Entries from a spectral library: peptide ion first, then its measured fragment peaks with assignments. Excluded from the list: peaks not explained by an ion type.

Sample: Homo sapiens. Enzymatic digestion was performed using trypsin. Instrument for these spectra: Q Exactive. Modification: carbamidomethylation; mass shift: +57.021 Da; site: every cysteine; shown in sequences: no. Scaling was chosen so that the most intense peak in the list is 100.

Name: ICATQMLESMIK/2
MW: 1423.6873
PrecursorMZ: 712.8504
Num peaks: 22
129.103 2 y1-H2O
130.086 1 y1-NH3
147.113 3 y1
204.081 2 int CA-CO
230.115 2 int TQ
232.075 1 int CA
246.128 3 a2
260.197 3 y2
274.122 8 b2
283.140 1 int ATQ-H2O
301.151 1 int ATQ
315.112 1 int CAT-H2O
333.124 2 int CAT
345.160 4 b3
391.235 2 y3
478.269 15 y4
607.312 12 y5
720.401 17 y6
851.436 31 y7
979.499 22 y8
1080.544 76 y9
1151.581 100 y10
P(correct): 0.99